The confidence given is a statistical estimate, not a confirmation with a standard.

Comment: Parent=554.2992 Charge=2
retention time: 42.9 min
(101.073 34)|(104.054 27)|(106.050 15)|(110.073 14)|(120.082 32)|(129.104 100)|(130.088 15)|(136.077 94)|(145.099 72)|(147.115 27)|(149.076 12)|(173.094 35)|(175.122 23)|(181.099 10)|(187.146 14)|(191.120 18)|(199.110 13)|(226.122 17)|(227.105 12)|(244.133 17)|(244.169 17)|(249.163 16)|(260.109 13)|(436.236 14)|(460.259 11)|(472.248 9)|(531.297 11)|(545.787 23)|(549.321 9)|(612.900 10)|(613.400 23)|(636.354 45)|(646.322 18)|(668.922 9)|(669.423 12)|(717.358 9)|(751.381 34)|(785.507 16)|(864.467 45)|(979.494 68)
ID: KDLDSIFNR - 99%
Mods: none | Chemical formula: C48H78N14O16 | Matched intensity: 34% | Precursor neutral mass: 1106.584 Da | Order not shown by the fragments: F7-N8
Peak labels:
- 120.08: immonium F
- 175.12: y(1)
- 226.12: b(2)-H2O
- 227.11: b(2)-NH3
- 244.13: b(2)
- 436.24: y(3)
- 472.25: b(4)
- 545.79: precursor-NH3++
- 549.32: y(4)
- 636.35: y(5)
- 751.38: y(6)
- 864.47: y(7)
- 979.49: y(8)

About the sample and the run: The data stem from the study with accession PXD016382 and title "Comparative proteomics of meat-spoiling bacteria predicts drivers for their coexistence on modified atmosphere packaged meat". Five meat-spoiling bacteria (Brochothrix thermosphacta and four lactic acid bacteria of the genera Carnobacterium and Leuconostoc) were grown in a meat simulation medium under constant aeration with air, 100% N2, 30% CO2/70% O2 or 30% CO2/70% N2. The study asks how oxygen and carbon dioxide reshape each species' proteome, using label-free quantitative proteomics of exponential-phase cells from triplicate cultures. Sample details: material: bacterial cells; medium: meat simulation medium; time: exponential growth phase. Proteins were subjected to digestion with trypsin. MS2 spectra: HCD, acquired on Q Exactive HF-X.